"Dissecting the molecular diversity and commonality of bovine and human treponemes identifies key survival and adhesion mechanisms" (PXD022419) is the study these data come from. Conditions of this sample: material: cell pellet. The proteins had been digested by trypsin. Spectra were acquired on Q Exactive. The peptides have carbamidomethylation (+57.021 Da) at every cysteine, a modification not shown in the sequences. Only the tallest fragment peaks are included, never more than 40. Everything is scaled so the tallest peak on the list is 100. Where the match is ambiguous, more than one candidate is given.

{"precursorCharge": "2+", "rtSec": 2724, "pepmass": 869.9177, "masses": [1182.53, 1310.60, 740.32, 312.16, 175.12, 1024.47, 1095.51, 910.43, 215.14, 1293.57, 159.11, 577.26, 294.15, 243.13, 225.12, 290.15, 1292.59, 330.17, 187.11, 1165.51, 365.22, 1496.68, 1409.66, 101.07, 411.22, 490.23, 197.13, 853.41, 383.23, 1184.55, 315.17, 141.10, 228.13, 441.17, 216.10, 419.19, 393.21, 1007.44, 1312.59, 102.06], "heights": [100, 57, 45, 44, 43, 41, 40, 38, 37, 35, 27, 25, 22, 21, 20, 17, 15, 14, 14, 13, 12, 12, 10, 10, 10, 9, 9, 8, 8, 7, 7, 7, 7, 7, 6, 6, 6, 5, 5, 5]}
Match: ELSVQSANGIYSAEDR
Probability correct: 0.99
Modified residues: none | Molecular formula: C72H115N21O29 | Calculated monoisotopic mass: 1737.8170 Da | Precursor error: +2.2 ppm | Matched intensity: 89% | Backbone bonds with an ion: 14 of 15 | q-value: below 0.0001 | Neutral mass: 1737.821 Da | Order not shown by the fragments: E1-L2
Peaks accounted for: 102.06: a1, 159.11: internal SV-28, 175.12: y1, 187.11: internal SV, 215.14: a2, 216.10: internal QS, 225.12: b2-18, 228.13: internal VQ, 243.13: b2, 290.15: y2, 312.16: b3-18, 315.17: internal SVQ, 330.17: b3, 411.22: b4-18, 419.19: y3, 490.23: y4, 577.26: y5, 740.32: y6, 853.41: y7, 910.43: y8, 1007.44: y9-17, 1024.47: y9, 1095.51: y10, 1165.51: y11-17, 1182.53: y11, 1292.59: y12-18, 1293.57: y12-17, 1310.60: y12, 1409.66: y13, 1496.68: y14